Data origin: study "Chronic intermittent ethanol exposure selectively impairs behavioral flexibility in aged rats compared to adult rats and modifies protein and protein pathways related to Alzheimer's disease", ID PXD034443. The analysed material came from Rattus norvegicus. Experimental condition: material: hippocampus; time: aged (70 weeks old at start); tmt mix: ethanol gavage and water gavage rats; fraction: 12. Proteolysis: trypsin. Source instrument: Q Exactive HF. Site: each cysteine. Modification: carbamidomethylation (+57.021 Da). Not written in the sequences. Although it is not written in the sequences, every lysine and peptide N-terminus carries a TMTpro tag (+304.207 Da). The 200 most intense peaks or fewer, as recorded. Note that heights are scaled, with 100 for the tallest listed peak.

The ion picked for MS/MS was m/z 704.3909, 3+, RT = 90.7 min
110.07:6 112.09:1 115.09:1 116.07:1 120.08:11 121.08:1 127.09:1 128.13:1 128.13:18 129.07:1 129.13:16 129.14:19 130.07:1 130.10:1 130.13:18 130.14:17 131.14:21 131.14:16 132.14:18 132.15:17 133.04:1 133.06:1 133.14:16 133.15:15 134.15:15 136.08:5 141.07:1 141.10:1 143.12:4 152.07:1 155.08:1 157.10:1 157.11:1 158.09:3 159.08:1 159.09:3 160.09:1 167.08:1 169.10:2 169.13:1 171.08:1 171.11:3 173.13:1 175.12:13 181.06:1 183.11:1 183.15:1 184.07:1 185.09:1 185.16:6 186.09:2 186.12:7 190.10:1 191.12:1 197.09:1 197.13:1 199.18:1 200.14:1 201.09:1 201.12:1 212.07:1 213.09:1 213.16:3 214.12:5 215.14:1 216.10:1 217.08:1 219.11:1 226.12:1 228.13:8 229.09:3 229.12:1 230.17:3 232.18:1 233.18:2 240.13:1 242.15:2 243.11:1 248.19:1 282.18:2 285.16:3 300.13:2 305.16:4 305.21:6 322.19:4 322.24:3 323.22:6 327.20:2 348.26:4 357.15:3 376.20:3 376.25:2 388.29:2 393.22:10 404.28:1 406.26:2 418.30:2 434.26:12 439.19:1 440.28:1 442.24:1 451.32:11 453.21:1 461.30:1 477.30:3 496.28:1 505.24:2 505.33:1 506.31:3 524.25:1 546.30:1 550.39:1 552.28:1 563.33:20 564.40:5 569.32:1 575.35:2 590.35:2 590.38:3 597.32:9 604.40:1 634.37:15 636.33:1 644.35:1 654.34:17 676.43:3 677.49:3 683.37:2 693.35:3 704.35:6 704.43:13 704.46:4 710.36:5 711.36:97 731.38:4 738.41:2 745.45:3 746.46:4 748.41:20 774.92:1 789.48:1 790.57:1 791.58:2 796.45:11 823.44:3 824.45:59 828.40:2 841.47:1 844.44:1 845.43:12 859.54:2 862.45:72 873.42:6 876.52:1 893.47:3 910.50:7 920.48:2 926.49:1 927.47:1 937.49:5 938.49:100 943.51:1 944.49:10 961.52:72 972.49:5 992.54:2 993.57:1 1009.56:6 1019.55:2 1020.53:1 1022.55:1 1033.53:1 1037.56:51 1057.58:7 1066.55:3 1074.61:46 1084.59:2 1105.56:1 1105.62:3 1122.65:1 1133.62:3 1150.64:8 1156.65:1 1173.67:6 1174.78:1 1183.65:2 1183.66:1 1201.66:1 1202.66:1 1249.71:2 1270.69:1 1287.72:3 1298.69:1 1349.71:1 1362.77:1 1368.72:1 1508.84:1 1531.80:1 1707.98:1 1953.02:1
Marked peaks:
112.09  R-17 immonium
120.08  F immonium
121.08  F immonium+i
128.13  tag reporter
128.13  tag reporter
129.07  int. AG
129.13  tag reporter
129.14  tag reporter
130.13  tag reporter
130.14  tag reporter
131.14  tag reporter
131.14  tag reporter
132.14  tag reporter
132.15  tag reporter
133.14  tag reporter
133.15  tag reporter
134.15  tag reporter
136.08  Y immonium
143.12  int. GL-28
157.11  y1-18
158.09  y1-17
171.11  int. GL
175.12  y1
185.16  int. VL-28
186.09  int. NA
186.12  int. NV-28
191.12  int. AF-28
200.14  int. LN-28
213.16  int. VL
214.12  int. NV
219.11  int. AF
228.13  int. LN
229.09  int. NN
242.15  int. AGI
243.11  int. NAG
285.16  int. GLN
300.13  int. NNA
305.16  y2-17
305.21  tag ion
322.19  y2
327.20  int. LNV
357.15  int. NNAG
376.20  y3-17
393.22  y3
406.26  a1
434.26  b1
506.31  y4
546.30  y5-17
563.33  y5
569.32  a2
597.32  b2
634.37  y6
636.33  b3-18
654.34  b3
683.37  a4
693.35  b4-18
711.36  b4
731.38  y7-17
748.41  y7
796.45  a5
824.45  b5
845.43  y8-17
862.45  y8
910.50  a6
920.48  b6-18
938.49  b6
944.49  y9-17
961.52  y9
1009.56  a7
1019.55  b7-18
1020.53  b7-17
1037.56  b7
1057.58  y10-17
1074.61  y10
1122.65  a8
1133.62  b8-17
1150.64  b8
1156.65  y11-17
1173.67  y11
1249.71  b9
1270.69  y12-17
1287.72  y12
1531.80  b12-17
Best match: EYGGLNVLVNNAGIAFR
Estimated confidence: 99%
Error: +0.6 ppm; Bond coverage: 16 of 16; Source protein: Carbonyl reductase [NADPH] 3 (Cbr3, B2GV72); Residues whose order the peaks leave open: none
Probably co-isolated: GAAALGIGTDSVILIK (3+), giving y1 451.32, y2 564.40, b4 575.35, y3 677.49, b6 745.45, y4 790.57